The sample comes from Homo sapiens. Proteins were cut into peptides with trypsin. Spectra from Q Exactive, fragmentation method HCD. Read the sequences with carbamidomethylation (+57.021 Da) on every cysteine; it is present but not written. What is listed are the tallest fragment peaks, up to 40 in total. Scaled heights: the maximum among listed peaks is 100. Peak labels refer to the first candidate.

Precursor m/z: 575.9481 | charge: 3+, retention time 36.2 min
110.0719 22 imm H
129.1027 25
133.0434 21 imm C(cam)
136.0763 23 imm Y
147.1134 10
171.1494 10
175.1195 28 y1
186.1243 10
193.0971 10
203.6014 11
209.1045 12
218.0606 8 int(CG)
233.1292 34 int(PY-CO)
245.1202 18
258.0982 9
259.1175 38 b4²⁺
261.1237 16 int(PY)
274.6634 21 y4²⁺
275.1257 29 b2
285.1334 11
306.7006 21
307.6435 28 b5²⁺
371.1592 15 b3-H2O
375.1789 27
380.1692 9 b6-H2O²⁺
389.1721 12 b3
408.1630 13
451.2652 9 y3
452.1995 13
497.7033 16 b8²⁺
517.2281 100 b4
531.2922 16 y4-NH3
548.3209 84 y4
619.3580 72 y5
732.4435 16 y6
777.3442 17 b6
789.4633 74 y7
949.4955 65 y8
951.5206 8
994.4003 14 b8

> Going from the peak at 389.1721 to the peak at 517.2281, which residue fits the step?
Observed difference: 128.0560. Matching residue: glutamine (Q). Residue mass: 128.0586.

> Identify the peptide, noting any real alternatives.
HHNQPYCGIAPYIR (confidence 0.99)